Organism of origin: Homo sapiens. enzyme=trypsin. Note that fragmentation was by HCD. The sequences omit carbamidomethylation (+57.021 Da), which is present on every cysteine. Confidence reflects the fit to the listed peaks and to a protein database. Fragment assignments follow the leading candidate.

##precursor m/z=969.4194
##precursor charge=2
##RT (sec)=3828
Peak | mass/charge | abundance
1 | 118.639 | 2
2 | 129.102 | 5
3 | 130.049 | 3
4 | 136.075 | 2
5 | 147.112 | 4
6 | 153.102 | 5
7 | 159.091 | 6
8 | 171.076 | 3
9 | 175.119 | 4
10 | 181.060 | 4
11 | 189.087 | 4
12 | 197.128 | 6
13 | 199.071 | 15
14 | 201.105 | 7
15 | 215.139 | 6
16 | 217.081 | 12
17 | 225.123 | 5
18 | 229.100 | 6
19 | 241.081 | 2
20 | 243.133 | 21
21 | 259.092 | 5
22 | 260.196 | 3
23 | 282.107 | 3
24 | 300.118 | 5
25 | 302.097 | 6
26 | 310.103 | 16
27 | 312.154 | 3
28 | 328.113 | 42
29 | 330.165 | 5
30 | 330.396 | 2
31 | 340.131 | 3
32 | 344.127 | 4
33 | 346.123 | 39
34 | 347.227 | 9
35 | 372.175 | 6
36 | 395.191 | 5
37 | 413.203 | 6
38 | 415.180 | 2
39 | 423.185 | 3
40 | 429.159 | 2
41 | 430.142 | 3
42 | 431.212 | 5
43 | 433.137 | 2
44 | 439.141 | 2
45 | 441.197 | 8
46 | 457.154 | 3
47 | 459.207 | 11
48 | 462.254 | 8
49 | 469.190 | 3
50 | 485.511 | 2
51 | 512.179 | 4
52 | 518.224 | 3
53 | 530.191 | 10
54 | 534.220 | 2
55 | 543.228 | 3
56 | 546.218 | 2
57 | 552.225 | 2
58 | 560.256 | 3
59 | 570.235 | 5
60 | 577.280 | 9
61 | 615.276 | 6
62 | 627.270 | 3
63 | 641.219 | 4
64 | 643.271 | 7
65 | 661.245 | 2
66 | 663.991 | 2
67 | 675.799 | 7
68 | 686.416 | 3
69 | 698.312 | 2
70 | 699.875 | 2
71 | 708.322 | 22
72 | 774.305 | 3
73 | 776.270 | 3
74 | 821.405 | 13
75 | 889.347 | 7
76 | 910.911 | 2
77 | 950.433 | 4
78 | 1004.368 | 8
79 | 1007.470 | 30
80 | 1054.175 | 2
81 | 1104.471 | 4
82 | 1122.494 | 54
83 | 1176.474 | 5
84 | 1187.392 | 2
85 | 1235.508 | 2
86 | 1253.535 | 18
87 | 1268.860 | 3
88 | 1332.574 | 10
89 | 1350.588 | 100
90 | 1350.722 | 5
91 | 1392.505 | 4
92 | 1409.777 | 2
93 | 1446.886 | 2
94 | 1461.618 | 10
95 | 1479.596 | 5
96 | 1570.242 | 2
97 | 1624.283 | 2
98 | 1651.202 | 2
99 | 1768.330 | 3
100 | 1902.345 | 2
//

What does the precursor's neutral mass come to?
1936.824 Da, i.e. (m/z − 1.00728) × 2.

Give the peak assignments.
147.112 -> y1, 260.196 -> y2, 347.227 -> y3, 462.254 -> y4, 577.280 -> y5, 708.322 -> y6, 821.405 -> y7, 1007.470 -> y9, 1122.494 -> y10, 1253.535 -> y11, 627.270 -> y11²⁺, 1350.588 -> y12, 675.799 -> y12²⁺, 217.081 -> b2, 346.123 -> b3, 459.207 -> b4, 129.102 -> y1-H2O, 560.256 -> y5-NH3, 1332.574 -> y12-H2O, 1461.618 -> y13-H2O, 199.071 -> b2-H2O, 328.113 -> b3-H2O, 441.197 -> b4-H2O, 570.235 -> b5-H2O, 189.087 -> a2, 431.212 -> a4, 201.105 -> internal PM-CO, 215.139 -> internal EL-CO, 225.123 -> internal EL-H2O, 229.100 -> internal PM, 243.133 -> internal EL, 302.097 -> internal N[Deamidated]GE, 312.154 -> internal SEL-H2O, 330.165 -> internal SEL, 344.127 -> internal PMN[Deamidated], 372.175 -> internal ELE, 415.180 -> internal N[Deamidated]GEI, 433.137 -> internal MN[Deamidated]GE, 530.191 -> internal PMN[Deamidated]GE, 643.271 -> internal PMN[Deamidated]GEI

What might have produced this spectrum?
ESELEPMN[Deamidated]GEIMDDSLK, firm

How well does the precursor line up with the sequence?
Against the calculated m/z of 969.4214, the error is -2.0 ppm.